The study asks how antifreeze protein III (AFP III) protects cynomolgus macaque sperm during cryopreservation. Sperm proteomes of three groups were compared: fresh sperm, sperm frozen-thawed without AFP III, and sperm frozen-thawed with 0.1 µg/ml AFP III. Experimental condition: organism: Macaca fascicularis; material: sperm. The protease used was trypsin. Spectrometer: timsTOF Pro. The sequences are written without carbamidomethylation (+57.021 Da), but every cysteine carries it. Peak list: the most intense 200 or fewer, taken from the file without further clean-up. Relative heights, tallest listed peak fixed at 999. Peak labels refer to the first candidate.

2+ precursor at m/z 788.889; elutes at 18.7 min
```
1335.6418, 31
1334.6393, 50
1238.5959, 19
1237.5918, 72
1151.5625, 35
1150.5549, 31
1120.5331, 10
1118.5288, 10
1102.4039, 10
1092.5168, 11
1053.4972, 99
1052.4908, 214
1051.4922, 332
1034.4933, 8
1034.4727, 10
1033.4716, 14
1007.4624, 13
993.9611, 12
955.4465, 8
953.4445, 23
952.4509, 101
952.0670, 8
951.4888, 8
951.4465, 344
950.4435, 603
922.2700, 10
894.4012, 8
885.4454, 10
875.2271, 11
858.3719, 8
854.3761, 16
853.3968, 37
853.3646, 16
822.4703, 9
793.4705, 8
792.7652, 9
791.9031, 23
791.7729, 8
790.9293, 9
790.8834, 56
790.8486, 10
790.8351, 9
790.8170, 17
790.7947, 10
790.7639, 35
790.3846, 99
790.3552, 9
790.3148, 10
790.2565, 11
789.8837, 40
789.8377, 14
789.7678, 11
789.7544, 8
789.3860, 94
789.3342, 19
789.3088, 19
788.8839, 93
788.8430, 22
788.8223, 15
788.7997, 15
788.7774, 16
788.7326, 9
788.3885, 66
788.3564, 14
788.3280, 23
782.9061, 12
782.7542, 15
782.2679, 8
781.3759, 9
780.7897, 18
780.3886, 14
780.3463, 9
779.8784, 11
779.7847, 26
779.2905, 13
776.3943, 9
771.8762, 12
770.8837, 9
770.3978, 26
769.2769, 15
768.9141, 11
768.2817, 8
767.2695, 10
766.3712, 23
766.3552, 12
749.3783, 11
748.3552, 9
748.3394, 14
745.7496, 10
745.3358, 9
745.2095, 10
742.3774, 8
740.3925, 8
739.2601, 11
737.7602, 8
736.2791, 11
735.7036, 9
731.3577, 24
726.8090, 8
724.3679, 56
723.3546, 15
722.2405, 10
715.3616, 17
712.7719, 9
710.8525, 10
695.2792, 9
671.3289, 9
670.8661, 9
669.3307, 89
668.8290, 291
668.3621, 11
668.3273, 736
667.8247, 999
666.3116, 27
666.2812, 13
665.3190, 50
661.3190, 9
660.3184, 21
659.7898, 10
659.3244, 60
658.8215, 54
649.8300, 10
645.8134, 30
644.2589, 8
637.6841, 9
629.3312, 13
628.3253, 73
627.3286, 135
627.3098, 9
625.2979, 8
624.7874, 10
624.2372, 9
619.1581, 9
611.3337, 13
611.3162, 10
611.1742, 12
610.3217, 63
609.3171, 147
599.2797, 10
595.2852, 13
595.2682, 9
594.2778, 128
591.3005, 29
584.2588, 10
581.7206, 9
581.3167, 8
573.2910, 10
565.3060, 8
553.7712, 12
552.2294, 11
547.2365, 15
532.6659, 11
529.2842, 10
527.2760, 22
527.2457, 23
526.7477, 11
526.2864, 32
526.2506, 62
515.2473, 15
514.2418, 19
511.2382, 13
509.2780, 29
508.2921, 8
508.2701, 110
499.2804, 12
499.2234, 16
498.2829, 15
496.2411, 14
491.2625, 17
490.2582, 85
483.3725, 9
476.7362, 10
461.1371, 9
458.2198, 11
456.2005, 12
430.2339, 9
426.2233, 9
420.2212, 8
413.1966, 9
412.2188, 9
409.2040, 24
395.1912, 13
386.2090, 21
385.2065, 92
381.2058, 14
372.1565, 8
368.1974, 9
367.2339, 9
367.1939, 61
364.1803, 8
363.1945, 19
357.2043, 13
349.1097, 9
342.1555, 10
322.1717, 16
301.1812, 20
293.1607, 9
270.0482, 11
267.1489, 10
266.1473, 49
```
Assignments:
363.1945 y3
594.2778 y6
665.3190 y7
766.3712 y8
853.3968 y9
950.4435 y10
1051.4922 y11
526.2506 y11²⁺
1150.5549 y12
1237.5918 y13
1334.6393 y14
667.8247 y14²⁺
724.3679 y15²⁺
526.2864 b5
627.3286 b6
748.3552 y8-H2O
1033.4716 y11-H2O
658.8215 y14-H2O²⁺
715.3616 y15-H2O²⁺
322.1717 b3-H2O
409.2040 b4-H2O
508.2701 b5-H2O
609.3171 b6-H2O
779.8784 prec-H2O²⁺
788.8839 prec²⁺
385.2065 internal-PSVT
386.2090 internal-PSVT isotope
509.2780 b5-H2O isotope
526.7477 y11²⁺ isotope
595.2852 y6 isotope
610.3217 b6-H2O isotope
659.3244 y14-H2O²⁺ isotope
668.3273 y14²⁺ isotope
668.8290 y14²⁺ 2nd isotope
669.3307 y14²⁺ 3rd isotope
789.3860 prec²⁺ isotope
951.4465 y10 isotope
952.4509 y10 2nd isotope
1034.4727 y11-H2O isotope
1052.4908 y11 isotope
1053.4972 y11 2nd isotope
1151.5625 y12 isotope
1238.5959 y13 isotope
1335.6418 y14 isotope
Peptide: ELPSVTPSTAGSSSTR
Estimated confidence: 0.99
Modifications: none | Chemical formula: C64H109N19O27 | Monoisotopic mass: 1575.7740 Da | Share of listed intensity explained: 70% | Bonds covered: 11 of 15 | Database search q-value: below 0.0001 | Precursor neutral mass: 1575.763 Da | Order taken from the database: G11-S13, S14-R16